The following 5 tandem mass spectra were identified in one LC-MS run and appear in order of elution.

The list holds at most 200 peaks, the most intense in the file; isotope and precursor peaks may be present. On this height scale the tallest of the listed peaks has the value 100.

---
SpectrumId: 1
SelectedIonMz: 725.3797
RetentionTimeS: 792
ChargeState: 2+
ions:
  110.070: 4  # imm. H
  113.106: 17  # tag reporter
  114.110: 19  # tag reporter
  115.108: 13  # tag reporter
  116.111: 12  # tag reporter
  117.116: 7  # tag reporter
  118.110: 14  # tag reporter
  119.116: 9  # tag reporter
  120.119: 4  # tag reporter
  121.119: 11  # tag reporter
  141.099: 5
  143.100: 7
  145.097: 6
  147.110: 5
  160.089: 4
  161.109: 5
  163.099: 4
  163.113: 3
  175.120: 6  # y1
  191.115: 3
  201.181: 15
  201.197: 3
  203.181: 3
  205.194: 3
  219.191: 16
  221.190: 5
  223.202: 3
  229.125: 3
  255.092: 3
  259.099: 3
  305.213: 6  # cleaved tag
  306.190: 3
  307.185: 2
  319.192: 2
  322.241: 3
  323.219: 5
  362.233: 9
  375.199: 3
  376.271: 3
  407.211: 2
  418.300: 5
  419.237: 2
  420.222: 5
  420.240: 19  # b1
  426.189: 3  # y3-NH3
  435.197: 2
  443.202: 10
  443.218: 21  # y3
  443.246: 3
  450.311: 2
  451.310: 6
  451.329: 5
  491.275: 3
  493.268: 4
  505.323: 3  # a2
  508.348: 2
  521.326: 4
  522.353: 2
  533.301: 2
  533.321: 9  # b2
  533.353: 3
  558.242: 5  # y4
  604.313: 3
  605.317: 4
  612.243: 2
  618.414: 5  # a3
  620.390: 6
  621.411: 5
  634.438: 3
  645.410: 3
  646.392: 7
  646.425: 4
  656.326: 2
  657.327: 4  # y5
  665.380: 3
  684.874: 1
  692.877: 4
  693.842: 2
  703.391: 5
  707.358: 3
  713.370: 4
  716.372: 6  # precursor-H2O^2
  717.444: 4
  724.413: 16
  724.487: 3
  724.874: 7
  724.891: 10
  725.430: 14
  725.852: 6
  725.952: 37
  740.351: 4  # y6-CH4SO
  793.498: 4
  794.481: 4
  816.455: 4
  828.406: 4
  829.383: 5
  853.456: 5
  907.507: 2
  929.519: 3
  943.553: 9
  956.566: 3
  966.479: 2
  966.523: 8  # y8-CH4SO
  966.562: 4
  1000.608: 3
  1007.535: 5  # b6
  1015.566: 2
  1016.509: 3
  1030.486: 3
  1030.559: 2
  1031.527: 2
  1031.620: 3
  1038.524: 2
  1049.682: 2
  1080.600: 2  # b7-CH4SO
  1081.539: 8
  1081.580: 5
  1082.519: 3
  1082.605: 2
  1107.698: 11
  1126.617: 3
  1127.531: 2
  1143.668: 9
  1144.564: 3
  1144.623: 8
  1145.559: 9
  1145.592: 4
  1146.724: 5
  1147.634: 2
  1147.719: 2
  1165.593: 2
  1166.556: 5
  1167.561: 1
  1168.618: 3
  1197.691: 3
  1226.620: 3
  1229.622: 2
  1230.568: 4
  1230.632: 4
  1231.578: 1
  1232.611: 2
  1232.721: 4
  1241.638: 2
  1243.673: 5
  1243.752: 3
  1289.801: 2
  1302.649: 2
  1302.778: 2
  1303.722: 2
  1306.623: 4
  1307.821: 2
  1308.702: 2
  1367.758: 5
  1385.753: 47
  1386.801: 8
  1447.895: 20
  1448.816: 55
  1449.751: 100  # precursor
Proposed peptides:
1. [+304.2054]-DIIM[+15.9949]VDHMR (90%)
Mass error: +1.8 ppm | Matched intensity: 31% | Cleavages seen: 6 of 8 | Order not fixed by the main ion series: I3-M4, H7-M8

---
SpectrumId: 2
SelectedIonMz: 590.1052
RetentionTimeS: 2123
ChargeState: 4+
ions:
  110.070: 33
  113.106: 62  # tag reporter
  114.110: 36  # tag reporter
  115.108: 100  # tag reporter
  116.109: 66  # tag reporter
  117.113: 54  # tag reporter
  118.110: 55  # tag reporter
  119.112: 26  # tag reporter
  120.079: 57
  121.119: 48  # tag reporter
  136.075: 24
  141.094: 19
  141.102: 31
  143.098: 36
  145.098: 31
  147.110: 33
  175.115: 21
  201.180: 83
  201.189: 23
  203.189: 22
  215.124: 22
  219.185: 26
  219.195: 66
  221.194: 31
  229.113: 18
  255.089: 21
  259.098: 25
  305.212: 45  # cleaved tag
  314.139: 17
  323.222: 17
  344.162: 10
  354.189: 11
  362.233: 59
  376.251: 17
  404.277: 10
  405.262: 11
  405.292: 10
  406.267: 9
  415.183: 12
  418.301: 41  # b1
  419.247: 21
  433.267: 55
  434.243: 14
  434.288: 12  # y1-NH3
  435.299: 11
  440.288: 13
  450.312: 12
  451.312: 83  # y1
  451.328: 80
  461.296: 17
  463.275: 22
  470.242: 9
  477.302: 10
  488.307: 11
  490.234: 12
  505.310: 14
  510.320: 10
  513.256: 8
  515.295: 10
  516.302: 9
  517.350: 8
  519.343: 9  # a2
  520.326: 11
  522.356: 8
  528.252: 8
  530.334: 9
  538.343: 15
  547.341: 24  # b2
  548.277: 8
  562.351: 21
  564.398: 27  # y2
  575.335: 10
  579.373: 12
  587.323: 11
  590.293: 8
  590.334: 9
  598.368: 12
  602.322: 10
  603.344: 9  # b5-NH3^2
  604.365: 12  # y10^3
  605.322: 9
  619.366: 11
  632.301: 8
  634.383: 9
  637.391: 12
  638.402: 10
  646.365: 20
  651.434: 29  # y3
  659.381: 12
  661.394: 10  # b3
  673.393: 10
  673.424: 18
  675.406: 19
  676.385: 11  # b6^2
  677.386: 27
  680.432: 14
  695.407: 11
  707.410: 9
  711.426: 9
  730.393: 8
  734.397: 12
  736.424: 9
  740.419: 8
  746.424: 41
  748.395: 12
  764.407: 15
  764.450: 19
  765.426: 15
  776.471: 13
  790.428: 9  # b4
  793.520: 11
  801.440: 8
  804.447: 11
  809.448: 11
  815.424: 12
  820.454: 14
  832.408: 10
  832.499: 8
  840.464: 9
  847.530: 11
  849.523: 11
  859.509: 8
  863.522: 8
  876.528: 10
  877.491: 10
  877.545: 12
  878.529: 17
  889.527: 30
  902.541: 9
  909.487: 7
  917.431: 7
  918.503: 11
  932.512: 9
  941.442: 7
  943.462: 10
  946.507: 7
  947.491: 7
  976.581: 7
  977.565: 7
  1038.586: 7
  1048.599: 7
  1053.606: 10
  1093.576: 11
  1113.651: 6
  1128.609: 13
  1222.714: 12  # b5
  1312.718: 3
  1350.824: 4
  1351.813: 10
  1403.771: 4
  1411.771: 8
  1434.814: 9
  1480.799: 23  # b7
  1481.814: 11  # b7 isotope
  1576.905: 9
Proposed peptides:
1. [+304.2054]-IENEK[+304.2054]EELLSLK[+304.2054] (90%)
Mass error: -2.7 ppm | Matched intensity: 28% | Cleavages seen: 10 of 11 | Order not fixed by the main ion series: none

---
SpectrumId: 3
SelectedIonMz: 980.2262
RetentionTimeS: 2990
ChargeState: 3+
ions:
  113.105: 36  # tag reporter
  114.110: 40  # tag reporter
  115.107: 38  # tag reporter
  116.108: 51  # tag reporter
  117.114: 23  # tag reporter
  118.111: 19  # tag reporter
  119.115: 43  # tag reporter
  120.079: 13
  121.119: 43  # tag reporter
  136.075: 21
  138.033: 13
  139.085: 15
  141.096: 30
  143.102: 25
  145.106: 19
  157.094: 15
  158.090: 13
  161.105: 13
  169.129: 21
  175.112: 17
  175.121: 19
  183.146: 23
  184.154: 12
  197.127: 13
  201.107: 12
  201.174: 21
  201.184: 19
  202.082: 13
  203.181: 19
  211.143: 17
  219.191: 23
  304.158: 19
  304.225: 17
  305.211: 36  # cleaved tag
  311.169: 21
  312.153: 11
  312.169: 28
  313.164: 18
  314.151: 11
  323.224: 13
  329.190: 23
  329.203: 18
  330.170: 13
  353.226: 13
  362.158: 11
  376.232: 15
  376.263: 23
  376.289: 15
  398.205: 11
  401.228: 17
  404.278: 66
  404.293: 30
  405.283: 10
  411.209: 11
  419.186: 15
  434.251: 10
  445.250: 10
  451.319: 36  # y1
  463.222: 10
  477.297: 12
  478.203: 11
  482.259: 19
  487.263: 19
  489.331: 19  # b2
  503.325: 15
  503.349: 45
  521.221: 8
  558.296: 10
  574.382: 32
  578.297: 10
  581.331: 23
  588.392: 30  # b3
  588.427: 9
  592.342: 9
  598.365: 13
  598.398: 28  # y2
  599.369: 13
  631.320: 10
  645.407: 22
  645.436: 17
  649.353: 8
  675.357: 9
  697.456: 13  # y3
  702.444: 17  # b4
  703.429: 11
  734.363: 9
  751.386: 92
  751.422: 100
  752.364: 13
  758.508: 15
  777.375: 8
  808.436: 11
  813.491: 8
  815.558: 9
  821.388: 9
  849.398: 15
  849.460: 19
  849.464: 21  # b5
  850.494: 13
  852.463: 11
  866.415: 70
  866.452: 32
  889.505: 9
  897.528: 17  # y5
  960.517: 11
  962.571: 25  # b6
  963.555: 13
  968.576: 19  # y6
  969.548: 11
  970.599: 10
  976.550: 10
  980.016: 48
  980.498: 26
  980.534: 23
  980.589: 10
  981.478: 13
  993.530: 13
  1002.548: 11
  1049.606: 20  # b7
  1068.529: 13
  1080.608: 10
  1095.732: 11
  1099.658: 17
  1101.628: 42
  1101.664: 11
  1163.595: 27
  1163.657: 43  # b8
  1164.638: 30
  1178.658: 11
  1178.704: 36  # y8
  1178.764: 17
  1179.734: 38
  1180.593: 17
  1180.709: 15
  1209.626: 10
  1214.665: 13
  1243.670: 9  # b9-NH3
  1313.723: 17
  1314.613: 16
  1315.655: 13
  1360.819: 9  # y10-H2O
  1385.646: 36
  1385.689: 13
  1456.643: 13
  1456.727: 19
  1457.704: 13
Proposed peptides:
1. [+304.2054]-ALVNM[+15.9949]ISNPVNSTVPIAAEVFK[+304.2054] (90%)
Mass error: +3.7 ppm | Matched intensity: 23% | Cleavages seen: 13 of 21 | Order not fixed by the main ion series: A1-L2, P9-V14, P15-I16, A18-E19

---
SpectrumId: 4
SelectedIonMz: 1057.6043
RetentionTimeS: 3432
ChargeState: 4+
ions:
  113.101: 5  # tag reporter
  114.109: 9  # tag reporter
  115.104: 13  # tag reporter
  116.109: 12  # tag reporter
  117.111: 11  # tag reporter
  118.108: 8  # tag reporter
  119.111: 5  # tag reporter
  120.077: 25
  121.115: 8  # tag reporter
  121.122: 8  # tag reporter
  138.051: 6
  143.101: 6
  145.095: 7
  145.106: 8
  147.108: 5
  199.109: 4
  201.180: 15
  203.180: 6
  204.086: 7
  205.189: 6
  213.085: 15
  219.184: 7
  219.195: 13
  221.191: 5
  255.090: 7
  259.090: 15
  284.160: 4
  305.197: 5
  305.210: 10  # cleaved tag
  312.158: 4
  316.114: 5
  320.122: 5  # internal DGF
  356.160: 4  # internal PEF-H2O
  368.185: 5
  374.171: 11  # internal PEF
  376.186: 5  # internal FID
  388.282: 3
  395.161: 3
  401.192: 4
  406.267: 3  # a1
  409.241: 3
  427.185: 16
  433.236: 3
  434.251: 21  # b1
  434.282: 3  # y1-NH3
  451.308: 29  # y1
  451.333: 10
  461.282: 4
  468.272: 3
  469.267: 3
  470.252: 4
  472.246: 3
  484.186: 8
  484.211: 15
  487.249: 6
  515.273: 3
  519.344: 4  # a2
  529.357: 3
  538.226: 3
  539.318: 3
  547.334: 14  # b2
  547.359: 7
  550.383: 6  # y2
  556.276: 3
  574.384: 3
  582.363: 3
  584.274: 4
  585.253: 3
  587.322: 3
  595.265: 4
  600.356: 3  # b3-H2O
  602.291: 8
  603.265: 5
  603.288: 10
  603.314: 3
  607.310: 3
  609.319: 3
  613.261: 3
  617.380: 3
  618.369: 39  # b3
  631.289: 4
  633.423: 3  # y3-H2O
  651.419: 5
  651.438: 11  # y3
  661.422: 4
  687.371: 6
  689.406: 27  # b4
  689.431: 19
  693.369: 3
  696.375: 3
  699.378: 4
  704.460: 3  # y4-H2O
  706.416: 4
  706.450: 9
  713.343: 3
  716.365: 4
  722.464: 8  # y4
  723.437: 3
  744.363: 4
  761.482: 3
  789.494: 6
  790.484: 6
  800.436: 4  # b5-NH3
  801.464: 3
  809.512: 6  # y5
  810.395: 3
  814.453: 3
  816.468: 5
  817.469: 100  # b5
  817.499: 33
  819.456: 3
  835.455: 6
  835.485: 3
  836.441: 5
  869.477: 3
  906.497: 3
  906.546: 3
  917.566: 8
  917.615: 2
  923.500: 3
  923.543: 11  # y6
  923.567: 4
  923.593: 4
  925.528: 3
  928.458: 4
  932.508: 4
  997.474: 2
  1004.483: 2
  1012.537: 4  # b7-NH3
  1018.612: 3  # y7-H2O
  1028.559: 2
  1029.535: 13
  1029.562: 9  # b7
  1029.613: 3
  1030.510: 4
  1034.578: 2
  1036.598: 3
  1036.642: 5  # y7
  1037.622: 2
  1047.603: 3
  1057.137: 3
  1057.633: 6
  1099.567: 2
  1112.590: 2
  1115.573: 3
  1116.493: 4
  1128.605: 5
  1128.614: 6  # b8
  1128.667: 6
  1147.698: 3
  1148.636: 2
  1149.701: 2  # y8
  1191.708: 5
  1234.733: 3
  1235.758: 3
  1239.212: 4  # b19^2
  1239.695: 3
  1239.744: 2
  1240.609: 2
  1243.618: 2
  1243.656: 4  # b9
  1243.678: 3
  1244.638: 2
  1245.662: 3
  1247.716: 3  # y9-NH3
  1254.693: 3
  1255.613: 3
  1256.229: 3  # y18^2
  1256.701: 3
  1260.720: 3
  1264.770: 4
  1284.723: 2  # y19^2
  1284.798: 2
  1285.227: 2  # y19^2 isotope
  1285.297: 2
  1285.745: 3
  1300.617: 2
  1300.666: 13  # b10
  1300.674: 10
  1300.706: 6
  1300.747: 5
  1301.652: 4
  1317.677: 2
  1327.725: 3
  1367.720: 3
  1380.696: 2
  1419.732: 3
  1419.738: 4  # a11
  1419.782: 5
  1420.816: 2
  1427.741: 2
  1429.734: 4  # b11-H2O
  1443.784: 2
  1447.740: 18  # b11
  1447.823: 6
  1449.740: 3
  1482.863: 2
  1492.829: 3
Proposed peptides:
1. [+304.2054]-ELAAQPDVDGFLVGGASLK[+304.2054]PEFIDIINSATVK[+304.2054] (99%)
Mass error: +6.5 ppm | Matched intensity: 40% | Cleavages seen: 21 of 31 | Order not fixed by the main ion series: P6-D7, L12-V13, G15-K19, P20-D24

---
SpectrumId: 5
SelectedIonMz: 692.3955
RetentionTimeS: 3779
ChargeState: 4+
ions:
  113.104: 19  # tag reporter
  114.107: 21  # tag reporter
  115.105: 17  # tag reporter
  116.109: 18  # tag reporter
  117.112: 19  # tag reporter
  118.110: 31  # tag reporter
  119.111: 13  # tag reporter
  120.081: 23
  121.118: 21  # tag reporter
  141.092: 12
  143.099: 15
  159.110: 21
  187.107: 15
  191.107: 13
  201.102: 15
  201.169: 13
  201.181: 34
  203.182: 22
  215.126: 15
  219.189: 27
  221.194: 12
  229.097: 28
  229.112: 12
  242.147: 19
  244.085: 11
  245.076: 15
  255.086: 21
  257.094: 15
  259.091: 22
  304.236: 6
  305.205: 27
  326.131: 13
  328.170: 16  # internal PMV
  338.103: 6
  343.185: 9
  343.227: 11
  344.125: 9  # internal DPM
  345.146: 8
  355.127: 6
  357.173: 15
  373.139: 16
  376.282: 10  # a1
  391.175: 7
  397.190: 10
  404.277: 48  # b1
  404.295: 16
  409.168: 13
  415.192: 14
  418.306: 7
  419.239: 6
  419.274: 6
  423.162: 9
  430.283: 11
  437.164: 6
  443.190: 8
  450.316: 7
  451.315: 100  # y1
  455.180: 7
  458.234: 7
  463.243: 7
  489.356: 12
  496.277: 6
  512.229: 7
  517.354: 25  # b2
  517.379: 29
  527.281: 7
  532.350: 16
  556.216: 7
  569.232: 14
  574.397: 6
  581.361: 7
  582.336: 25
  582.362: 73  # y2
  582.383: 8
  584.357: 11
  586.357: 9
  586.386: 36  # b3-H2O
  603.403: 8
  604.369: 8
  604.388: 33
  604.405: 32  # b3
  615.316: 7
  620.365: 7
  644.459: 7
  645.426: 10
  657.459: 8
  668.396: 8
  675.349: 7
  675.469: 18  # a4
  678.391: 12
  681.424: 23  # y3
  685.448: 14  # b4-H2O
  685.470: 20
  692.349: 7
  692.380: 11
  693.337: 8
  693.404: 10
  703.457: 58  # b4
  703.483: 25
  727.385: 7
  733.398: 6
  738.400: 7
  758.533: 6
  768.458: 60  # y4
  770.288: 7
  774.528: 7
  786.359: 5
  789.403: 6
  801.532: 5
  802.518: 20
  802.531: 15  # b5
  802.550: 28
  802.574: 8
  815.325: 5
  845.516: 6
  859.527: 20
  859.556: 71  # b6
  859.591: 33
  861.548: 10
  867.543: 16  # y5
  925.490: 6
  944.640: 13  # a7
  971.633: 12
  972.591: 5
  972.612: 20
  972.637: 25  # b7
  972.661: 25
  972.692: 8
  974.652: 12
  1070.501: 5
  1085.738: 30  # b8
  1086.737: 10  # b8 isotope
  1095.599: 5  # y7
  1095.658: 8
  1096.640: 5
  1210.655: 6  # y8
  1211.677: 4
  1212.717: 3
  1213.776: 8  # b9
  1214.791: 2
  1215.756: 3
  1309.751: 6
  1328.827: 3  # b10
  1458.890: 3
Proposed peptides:
1. [+304.2054]-VLSVVGLLQDEVDPMVSVMK[+304.2054] (99%)
Mass error: -0.1 ppm | Matched intensity: 40% | Cleavages seen: 17 of 19 | Order not fixed by the main ion series: E11-V12, P14-M15

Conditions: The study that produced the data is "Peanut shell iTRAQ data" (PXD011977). The material is from Arachis hypogaea. Experimental condition: run type: fraction series; material: shell; extract: high-pH reversed-phase peptide fraction; itraq channels: mixed treatment conditions. Digestion was done with trypsin. The data come from TripleTOF 5600.